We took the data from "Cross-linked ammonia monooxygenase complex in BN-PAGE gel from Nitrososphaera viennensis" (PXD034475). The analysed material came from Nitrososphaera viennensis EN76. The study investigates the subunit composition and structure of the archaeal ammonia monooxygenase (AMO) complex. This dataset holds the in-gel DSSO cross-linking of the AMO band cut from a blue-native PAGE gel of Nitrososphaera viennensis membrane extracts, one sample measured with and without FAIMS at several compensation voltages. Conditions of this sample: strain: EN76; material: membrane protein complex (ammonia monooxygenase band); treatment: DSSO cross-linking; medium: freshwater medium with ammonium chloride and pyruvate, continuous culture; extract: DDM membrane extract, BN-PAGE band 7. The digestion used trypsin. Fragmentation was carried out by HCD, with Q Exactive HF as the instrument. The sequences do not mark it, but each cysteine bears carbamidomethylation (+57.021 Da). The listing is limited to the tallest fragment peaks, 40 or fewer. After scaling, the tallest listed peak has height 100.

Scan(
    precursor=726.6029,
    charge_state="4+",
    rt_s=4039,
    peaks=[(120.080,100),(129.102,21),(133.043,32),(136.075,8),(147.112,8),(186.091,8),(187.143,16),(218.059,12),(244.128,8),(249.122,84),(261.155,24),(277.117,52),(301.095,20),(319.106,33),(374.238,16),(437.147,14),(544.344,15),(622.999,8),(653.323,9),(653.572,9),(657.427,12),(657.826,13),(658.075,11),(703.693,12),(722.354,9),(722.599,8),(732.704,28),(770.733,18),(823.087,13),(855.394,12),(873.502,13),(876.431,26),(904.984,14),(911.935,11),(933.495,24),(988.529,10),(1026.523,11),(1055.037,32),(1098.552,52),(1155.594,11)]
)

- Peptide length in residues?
  Its length is 27 residues.

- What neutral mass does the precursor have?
  The expression (m/z − 1.00728) × 4 evaluates to 2902.382 Da.

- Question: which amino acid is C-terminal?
  Lysine [K].

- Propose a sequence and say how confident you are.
  FECGTISGGEGPLRPGHYDTDIGILNK [0.99]

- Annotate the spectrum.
  147.112,y1
261.155,y2
374.238,y3
544.344,y5
657.427,y6
873.502,y8
988.529,y9
904.984,y16++
933.495,y17++
1026.523,y19++
1055.037,y20++
703.693,y20+++
1098.552,y21++
732.704,y21+++
823.087,y24+++
876.431,y25+++
277.117,b2
437.147,b3
129.102,y1-H2O
244.128,y2-NH3
249.122,a2
218.059,int. CG
301.095,int. CGT-H2O
319.106,int. CGT
120.080,immonium F
133.043,immonium C(cam)
136.075,immonium Y

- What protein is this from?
  SpaA-like prealbumin fold domain-containing protein (NVIE_030270, A0A060HLB2), residues 168 to 194.

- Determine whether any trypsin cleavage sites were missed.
  Zero missed sites.